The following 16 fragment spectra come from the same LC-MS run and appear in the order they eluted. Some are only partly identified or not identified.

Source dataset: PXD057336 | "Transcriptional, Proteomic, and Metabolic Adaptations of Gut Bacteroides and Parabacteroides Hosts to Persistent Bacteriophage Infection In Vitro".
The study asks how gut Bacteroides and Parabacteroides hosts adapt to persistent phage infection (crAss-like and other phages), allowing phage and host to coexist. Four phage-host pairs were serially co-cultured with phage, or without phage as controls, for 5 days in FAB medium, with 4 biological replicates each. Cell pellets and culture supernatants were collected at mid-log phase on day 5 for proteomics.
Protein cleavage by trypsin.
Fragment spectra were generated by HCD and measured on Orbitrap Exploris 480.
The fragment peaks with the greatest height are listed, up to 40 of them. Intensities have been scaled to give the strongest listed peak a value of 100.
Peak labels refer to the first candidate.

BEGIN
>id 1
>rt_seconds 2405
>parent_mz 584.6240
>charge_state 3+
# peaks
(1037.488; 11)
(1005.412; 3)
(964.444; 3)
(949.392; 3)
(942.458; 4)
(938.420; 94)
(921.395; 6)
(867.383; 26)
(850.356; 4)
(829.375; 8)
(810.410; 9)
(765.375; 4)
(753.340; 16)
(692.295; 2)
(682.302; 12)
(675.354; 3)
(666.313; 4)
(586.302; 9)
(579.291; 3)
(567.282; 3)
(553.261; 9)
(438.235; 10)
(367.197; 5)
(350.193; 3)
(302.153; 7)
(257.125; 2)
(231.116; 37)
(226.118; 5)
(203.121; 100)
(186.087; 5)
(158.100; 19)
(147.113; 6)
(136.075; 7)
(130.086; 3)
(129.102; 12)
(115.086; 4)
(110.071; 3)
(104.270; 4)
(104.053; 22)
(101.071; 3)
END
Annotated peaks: [(147.113, "y1"), (666.313, "y5"), (829.375, "y6"), (942.458, "y7"), (810.410, "b7"), (129.102, "y1-H2O"), (130.086, "y1-NH3"), (765.375, "y6-CH4SO"), (101.071, "imm(Q)"), (104.053, "imm(M)"), (136.075, "imm(Y)")]
Candidate: LREADPQLYEDM[Oxidation]KK [90%]
Observed mass: 1750.850 Da
Further peaks fit a co-eluting peptide: MVANAEDAGYK/2 at m/z 584.76, with b2 231.116, b3 302.153, y3 367.197, y4 438.235, y5 553.261, y6 682.302, y7 753.340, y8 867.383, y9 938.420, y10 1037.488

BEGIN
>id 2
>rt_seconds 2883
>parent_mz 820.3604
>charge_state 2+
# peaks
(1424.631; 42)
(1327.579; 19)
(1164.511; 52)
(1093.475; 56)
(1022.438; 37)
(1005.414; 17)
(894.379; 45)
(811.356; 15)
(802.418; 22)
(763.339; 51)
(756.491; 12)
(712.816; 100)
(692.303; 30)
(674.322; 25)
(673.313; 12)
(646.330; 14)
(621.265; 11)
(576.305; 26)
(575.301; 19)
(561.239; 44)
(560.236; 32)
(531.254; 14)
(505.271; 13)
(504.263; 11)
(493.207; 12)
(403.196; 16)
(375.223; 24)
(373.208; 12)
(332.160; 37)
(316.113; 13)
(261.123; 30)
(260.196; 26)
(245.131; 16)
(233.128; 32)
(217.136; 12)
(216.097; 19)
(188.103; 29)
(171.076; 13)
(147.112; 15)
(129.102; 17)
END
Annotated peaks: [(147.112, "y1"), (493.207, "y4"), (621.265, "y5"), (692.303, "y6"), (763.339, "y7"), (894.379, "y8"), (1022.438, "y9"), (1093.475, "y10"), (1164.511, "y11"), (1327.579, "y12"), (1424.631, "y13"), (712.816, "y13 2+"), (216.097, "b2"), (129.102, "y1-H2O"), (1005.414, "y9-NH3"), (188.103, "a2"), (811.356, "precursor-H2O 2+"), (233.128, "int PY-CO"), (261.123, "int PY"), (332.160, "int PYA"), (403.196, "int PYAA"), (531.254, "int PYAAQ")]
Candidate: NTPYAAQMAAQDC[Carbamidomethyl]AK [99%]
Observed mass: 1638.706 Da

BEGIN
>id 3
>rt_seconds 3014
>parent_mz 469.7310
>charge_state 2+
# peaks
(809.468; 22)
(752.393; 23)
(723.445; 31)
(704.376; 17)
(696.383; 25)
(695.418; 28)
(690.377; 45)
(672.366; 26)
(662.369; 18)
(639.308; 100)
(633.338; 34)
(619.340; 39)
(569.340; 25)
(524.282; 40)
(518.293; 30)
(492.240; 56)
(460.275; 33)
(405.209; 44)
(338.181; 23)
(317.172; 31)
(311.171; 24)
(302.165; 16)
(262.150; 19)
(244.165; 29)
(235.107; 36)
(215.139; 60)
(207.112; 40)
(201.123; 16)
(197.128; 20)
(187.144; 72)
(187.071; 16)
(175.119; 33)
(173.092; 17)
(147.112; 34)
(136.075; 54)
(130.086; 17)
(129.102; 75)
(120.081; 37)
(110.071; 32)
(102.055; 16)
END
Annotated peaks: [(175.119, "y1"), (262.150, "y2"), (492.240, "y4"), (639.308, "y5"), (752.393, "y6"), (187.071, "b2"), (102.055, "imm(E)"), (120.081, "imm(F)")]
Candidate: ADIFTESR [99%]
Observed mass: 937.447 Da
Further peaks fit a co-eluting peptide: ATHITPVATLTER/3 at m/z 470.60, with b2 173.092, y3 405.209, y4 518.293, b5 524.282, y5 619.340, y6 690.377

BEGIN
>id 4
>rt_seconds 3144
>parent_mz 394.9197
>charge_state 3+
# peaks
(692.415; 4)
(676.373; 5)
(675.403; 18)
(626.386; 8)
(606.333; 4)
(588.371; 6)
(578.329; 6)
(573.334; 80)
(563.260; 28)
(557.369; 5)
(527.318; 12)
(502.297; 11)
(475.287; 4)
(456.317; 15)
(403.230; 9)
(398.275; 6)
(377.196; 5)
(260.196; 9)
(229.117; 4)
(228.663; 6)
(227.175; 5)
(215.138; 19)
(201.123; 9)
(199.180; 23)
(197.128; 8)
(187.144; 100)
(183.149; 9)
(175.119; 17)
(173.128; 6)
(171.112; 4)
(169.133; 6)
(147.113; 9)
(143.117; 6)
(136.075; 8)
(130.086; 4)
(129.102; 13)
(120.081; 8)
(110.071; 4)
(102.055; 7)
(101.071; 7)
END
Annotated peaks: [(147.113, "y1"), (260.196, "y2"), (456.317, "y4"), (228.663, "y4 2+"), (557.369, "y5"), (398.275, "b4"), (527.318, "b5"), (626.386, "b6"), (129.102, "y1-H2O"), (130.086, "y1-NH3"), (102.055, "imm(E)")]
Candidate: KAVVEVTPVLK [90%]
Observed mass: 1181.737 Da

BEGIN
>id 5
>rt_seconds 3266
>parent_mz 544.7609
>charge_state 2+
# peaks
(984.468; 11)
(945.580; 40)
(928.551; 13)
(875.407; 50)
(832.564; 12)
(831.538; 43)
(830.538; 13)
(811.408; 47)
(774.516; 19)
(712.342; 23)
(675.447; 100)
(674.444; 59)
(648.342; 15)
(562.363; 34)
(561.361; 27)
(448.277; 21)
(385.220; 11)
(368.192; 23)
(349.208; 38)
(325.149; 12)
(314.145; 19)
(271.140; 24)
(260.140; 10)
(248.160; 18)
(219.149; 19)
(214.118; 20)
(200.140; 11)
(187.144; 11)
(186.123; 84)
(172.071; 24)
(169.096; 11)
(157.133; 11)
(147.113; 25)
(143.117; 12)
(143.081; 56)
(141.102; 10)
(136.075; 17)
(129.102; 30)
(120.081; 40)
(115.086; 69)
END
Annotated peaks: [(712.342, "y6"), (875.407, "y7"), (214.118, "b2"), (648.342, "y6-CH4SO"), (811.408, "y7-CH4SO"), (186.123, "a2"), (120.081, "imm(F)"), (136.075, "imm(Y)")]
Candidate: NVYSM[Oxidation]VGFR [90%]
Observed mass: 1087.507 Da

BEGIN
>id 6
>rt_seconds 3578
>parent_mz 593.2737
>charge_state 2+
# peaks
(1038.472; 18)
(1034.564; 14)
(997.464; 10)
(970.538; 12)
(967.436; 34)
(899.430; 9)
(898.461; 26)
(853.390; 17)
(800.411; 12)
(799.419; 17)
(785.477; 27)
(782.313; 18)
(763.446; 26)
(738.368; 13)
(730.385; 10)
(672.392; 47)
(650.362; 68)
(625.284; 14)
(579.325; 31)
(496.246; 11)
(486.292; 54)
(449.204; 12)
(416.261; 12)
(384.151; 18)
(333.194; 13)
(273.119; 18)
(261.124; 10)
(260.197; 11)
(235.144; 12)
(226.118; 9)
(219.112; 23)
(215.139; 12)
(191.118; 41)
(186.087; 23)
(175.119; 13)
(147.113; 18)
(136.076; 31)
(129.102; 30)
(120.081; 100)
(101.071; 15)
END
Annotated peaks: [(147.113, "y1"), (496.246, "y4"), (625.284, "y5"), (738.368, "y6"), (853.390, "y7"), (967.436, "y8"), (1038.472, "y9"), (219.112, "b2"), (129.102, "y1-H2O"), (191.118, "a2"), (120.081, "imm(F)"), (136.076, "imm(Y)")]
Candidate: FANDLEDYAK [99%]
Observed mass: 1184.533 Da
Further peaks fit a co-eluting peptide: QGDTVNKGDVIAYIQR/3 at m/z 592.98, with y1 175.119, b2 186.087, y3 416.261, y4 579.325, y5 650.362, y6 763.446, y9 1034.564

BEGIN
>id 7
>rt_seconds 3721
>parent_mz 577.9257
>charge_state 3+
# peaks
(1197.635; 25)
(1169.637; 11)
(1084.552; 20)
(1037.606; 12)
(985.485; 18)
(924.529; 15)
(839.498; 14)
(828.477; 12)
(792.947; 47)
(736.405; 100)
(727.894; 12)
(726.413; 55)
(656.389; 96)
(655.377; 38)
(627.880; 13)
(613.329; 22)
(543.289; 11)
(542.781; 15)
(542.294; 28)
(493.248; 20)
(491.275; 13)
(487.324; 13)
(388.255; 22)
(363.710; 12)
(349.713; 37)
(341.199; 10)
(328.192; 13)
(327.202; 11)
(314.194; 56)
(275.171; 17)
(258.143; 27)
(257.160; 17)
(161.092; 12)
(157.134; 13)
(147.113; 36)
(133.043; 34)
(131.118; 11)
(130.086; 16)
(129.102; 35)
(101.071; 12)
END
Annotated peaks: [(147.113, "y1"), (129.102, "y1-H2O"), (130.086, "y1-NH3"), (161.092, "a2")]
Candidate: TSADMVVMAYHDTYK [60%]
Observed mass: 1730.755 Da
Further peaks fit a co-eluting peptide: LGKENIALC[Carbamidomethyl]GSSNRPIIVLQK/4 at m/z 578.33, with y2 275.171, y3 388.255, y4 487.324, b5 542.294, b6 655.377, b7 726.413, b8 839.498

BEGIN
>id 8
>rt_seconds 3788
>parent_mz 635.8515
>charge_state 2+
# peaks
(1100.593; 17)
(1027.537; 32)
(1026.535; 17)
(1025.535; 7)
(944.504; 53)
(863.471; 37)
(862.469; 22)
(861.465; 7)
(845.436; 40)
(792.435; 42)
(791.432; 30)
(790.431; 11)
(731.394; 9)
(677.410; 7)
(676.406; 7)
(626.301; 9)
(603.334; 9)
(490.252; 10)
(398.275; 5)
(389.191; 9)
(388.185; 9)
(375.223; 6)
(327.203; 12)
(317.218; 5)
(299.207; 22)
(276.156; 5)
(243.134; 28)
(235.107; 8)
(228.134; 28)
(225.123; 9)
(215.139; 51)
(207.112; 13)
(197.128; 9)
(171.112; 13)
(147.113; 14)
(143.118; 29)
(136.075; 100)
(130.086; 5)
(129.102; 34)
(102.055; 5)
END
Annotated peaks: [(147.113, "y1"), (276.156, "y2"), (375.223, "y3"), (490.252, "y4"), (603.334, "y5"), (731.394, "y6"), (845.436, "y7"), (944.504, "y8"), (1100.593, "y10"), (171.112, "b2"), (228.134, "b3"), (327.203, "b4"), (129.102, "y1-H2O"), (130.086, "y1-NH3"), (143.118, "a2"), (299.207, "a4"), (102.055, "imm(E)")]
Candidate: GLGVVNQIDVEK [99%]
Observed mass: 1269.688 Da

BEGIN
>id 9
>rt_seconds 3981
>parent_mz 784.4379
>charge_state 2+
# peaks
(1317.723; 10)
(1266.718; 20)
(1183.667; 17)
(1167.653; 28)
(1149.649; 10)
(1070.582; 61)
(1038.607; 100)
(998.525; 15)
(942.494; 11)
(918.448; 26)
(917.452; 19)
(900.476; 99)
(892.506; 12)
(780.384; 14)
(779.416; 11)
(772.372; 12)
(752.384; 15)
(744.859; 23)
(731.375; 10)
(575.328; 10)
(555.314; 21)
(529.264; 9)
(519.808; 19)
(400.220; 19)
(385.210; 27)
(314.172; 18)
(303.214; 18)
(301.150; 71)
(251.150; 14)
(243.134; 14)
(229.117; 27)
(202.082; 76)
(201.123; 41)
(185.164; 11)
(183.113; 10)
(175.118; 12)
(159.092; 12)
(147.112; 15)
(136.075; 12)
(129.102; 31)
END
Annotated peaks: [(147.112, "y1"), (303.214, "y2"), (900.476, "y7"), (1070.582, "y9"), (1183.667, "y10"), (243.134, "b2"), (314.172, "b3"), (385.210, "b4"), (555.314, "b6"), (129.102, "y1-H2O")]
Candidate: LEAAIGIPEEELRK [99%]
Observed mass: 1566.861 Da
Further peaks fit a co-eluting peptide: SNVVEPGIFHQVIK/2 at m/z 783.94, with b2 202.082, b3 301.150, b4 400.220, b5 529.264, y9 1038.607, y10 1167.653, y11 1266.718

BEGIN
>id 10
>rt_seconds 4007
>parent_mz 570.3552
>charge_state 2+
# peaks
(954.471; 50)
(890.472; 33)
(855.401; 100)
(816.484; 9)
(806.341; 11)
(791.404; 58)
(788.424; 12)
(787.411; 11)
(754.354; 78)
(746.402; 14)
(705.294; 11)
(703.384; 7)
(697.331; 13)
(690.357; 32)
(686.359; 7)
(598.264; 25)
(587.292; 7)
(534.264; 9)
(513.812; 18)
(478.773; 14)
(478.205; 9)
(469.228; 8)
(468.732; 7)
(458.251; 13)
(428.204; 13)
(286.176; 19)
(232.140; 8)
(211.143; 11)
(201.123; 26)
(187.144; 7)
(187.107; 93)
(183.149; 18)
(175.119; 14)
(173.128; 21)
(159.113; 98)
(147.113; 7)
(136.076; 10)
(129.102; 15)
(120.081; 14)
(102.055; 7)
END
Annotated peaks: [(147.113, "y1"), (816.484, "y7"), (513.812, "y9 2+"), (211.143, "b2"), (129.102, "y1-H2O"), (286.176, "y5-NH3 2+"), (183.149, "a2"), (102.055, "imm(E)")]
Candidate: LPILDAIKEK [90%]
Observed mass: 1138.696 Da
Further peaks fit a co-eluting peptide: RFNDGDTITVEPWR/3 at m/z 569.28, with y1 175.119, y3 458.251, y4 587.292, y5 686.359, b6 705.294, y6 787.411, b7 806.341

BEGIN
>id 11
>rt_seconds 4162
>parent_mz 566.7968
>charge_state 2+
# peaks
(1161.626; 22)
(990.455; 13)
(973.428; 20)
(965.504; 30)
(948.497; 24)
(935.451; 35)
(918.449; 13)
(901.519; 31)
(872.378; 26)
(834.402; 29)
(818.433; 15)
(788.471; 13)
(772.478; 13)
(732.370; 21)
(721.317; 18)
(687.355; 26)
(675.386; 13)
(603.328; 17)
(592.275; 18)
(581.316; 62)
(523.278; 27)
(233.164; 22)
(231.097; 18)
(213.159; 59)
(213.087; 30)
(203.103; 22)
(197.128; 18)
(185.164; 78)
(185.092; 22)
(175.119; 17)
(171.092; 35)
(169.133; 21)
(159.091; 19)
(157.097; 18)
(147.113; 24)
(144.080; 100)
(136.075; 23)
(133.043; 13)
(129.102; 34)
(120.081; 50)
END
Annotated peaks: [(147.113, "y1"), (675.386, "y6"), (788.471, "y7"), (948.497, "y8"), (523.278, "y9 2+"), (185.092, "b2"), (129.102, "y1-H2O"), (157.097, "a2"), (133.043, "imm(C(cam))")]
Candidate: SPC[Carbamidomethyl]INMGLLK [90%]
Observed mass: 1131.579 Da

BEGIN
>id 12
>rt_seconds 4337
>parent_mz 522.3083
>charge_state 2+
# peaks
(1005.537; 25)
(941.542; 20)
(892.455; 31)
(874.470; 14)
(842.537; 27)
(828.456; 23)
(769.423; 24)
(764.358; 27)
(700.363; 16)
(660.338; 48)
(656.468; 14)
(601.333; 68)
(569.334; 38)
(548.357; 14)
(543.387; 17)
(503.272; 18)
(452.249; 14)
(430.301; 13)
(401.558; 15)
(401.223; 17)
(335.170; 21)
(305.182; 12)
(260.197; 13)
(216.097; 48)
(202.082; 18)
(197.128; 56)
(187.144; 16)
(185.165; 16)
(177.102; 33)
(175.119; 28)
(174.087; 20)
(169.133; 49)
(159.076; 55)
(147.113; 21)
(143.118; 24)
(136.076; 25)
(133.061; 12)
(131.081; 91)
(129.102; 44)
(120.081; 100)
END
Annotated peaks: [(147.113, "y1"), (260.197, "y2"), (430.301, "y4"), (543.387, "y5"), (656.468, "y6"), (842.537, "y8"), (202.082, "b2"), (129.102, "y1-H2O"), (174.087, "a2")]
Candidate: NSGEILGIIK [90%]
Observed mass: 1042.602 Da
Further peaks fit a co-eluting peptide: SAGFPVIKDLM[Oxidation]VDR/3 at m/z 521.94, with b2 159.076, y1 175.119, b3 216.097, y6 764.358, y7 892.455, y8 1005.537

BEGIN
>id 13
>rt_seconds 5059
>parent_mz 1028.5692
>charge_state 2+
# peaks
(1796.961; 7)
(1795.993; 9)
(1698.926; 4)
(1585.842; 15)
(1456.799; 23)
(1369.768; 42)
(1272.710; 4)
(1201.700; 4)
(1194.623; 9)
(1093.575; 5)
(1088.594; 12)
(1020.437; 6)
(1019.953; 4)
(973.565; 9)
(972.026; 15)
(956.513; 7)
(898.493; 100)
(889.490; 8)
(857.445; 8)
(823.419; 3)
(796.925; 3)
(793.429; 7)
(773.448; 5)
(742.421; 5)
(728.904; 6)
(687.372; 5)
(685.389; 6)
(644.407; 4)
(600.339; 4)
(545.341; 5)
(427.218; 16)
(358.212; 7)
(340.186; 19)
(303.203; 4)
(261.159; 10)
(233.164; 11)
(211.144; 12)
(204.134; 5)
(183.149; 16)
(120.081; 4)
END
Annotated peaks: [(204.134, "y2"), (303.203, "y3"), (545.341, "y5"), (644.407, "y6"), (773.448, "y7"), (973.565, "y9"), (1088.594, "y10"), (1272.710, "y12"), (1369.768, "y13"), (685.389, "y13 2+"), (1456.799, "y14"), (728.904, "y14 2+"), (1585.842, "y15"), (793.429, "y15 2+"), (1698.926, "y16"), (1795.993, "y17"), (898.493, "y17 2+"), (972.026, "y18 2+"), (261.159, "b2"), (358.212, "b3"), (600.339, "b5"), (687.372, "b6"), (889.490, "y17-H2O 2+"), (233.164, "a2"), (183.149, "int PI-CO"), (211.144, "int PI"), (340.186, "int PIE"), (427.218, "int PIES"), (120.081, "imm(F)")]
Candidate: IFPIESPAIDSIEVNKVGK [99%]
Observed mass: 2055.124 Da

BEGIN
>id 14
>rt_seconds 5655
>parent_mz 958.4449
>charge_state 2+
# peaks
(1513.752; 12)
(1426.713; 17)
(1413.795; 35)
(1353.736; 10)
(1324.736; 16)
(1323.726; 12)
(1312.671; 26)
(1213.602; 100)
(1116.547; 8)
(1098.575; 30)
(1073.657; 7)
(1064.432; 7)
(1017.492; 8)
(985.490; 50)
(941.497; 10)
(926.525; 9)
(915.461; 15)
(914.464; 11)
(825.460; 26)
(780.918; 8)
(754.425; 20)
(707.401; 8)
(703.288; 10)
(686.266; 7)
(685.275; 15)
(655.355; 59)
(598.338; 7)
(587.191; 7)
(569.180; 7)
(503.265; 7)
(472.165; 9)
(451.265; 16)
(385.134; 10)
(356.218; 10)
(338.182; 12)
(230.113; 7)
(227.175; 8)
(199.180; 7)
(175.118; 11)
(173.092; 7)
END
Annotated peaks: [(175.118, "y1"), (338.182, "y2"), (451.265, "y3"), (598.338, "y4"), (655.355, "y5"), (754.425, "y6"), (825.460, "y7"), (985.490, "y8"), (1098.575, "y9"), (1213.602, "y10"), (1312.671, "y11"), (1426.713, "y12"), (1513.752, "y13"), (703.288, "b7"), (385.134, "b4-H2O"), (472.165, "b5-H2O"), (587.191, "b6-NH3"), (685.275, "b7-H2O"), (686.266, "b7-NH3"), (173.092, "a2")]
Candidate: EASDSNVDLC[Carbamidomethyl]AVGFLYR [99%]
Observed mass: 1914.875 Da

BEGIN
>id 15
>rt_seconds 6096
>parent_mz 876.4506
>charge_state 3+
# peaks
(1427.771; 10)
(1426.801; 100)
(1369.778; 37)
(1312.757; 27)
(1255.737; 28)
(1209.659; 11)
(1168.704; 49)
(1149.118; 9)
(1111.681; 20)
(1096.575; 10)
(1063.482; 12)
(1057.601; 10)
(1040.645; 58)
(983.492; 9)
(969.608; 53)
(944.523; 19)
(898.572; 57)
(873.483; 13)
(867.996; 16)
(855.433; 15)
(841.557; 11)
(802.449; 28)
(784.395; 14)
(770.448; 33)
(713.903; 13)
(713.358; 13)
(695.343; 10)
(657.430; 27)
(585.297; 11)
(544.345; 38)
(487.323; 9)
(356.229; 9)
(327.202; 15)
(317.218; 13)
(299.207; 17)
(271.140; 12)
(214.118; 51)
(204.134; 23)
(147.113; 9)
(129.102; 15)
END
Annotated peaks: [(147.113, "y1"), (802.449, "y7"), (873.483, "y8"), (944.523, "y9"), (1057.601, "y10"), (1149.118, "y21 2+"), (129.102, "y1-H2O")]
Candidate: TDNPIEEMGIKQDVIAAPISQMVK [90%]
Observed mass: 2626.330 Da
Further peaks fit a co-eluting peptide: GGVIGGGSGAAAGAIIGGLIGK/2 at m/z 877.00, with y2 204.134, b3 214.118, y3 317.218, b4 327.202, y5 487.323, y6 544.345, b8 585.297, y7 657.430, b10 713.358, b11 784.395, b12 855.433, y10 898.572, y11 969.608, b14 983.492, y12 1040.645, b15 1096.575, y13 1111.681, y14 1168.704, b16 1209.659, y15 1255.737, y16 1312.757, y17 1369.778, y18 1426.801

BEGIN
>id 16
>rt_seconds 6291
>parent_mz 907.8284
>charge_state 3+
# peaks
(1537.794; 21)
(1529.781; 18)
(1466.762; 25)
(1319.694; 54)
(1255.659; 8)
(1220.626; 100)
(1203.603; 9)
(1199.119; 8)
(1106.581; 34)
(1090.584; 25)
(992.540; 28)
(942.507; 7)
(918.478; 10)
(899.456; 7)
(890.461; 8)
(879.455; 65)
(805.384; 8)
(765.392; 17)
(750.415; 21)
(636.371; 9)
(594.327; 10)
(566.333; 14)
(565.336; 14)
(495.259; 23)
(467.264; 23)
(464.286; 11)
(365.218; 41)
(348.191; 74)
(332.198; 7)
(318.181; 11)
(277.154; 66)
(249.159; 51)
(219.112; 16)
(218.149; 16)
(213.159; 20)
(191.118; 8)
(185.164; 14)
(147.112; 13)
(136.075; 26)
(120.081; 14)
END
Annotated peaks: [(147.112, "y1"), (918.478, "y9"), (1529.781, "y15"), (765.392, "y15 2+"), (942.507, "y19 2+"), (1090.584, "y22 2+"), (213.159, "b2"), (185.164, "a2")]
Candidate: LVLTDPAQLAGLPQSAIDAAAETAKEK [60%]
Observed mass: 2720.463 Da
Further peaks fit a co-eluting peptide: YLAFVNNIENATVFAK/2 at m/z 907.48, with y2 218.149, b2 277.154, b3 348.191, y3 365.218, y4 464.286, b4 495.259, y5 565.336, b5 594.327, y6 636.371, y7 750.415, y8 879.455, y9 992.540, y10 1106.581, y11 1220.626, y12 1319.694, y13 1466.762, y14 1537.794